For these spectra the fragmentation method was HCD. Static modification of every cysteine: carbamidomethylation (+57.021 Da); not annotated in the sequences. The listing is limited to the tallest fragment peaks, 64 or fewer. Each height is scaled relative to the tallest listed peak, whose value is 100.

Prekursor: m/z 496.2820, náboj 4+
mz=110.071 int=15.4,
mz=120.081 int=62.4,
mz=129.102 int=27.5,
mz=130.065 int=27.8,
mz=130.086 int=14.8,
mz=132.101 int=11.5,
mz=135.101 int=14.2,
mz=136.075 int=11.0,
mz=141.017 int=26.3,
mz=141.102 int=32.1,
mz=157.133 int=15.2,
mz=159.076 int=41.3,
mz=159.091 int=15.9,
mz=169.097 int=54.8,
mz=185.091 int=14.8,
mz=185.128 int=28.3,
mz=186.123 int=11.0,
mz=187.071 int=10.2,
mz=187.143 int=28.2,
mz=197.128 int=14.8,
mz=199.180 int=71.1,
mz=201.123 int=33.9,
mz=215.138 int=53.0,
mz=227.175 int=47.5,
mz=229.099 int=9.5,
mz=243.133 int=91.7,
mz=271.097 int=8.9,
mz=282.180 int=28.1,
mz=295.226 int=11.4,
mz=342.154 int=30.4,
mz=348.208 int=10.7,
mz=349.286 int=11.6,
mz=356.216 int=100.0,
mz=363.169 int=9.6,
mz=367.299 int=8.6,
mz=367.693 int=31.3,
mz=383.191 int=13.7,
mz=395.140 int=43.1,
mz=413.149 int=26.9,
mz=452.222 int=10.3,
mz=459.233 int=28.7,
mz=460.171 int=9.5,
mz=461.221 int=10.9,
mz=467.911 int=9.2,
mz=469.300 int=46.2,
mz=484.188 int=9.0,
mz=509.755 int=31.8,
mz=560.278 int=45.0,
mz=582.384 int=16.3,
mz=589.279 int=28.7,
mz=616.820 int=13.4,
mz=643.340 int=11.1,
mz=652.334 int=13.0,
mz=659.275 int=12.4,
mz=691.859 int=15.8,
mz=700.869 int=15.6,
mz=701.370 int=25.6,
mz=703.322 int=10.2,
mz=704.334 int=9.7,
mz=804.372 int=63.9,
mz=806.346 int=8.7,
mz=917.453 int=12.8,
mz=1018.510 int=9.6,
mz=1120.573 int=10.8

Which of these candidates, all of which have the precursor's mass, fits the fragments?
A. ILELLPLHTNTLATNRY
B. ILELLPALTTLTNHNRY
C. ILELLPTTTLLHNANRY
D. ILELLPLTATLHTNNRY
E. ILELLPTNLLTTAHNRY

Choose B, ILELLPALTTLTNHNRY. Matching the b and y ions to the spectrum gives 7 for A, 16 for B, 7 for C, 12 for D and 8 for E.

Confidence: high
Fragment annotation:
452.222 → y3
589.279 → y4
703.322 → y5
804.372 → y6
917.453 → y7
459.233 → y7 2+
1018.510 → y8
509.755 → y8 2+
560.278 → y9 2+
616.820 → y10 2+
652.334 → y11 2+
700.869 → y12 2+
227.175 → b2
356.216 → b3
469.300 → b4
582.384 → b5
643.340 → y11-H2O 2+
691.859 → y12-H2O 2+
199.180 → a2
282.180 → internal LPA
110.071 → H immonium
136.075 → Y immonium
701.370 → y12 2+ 13C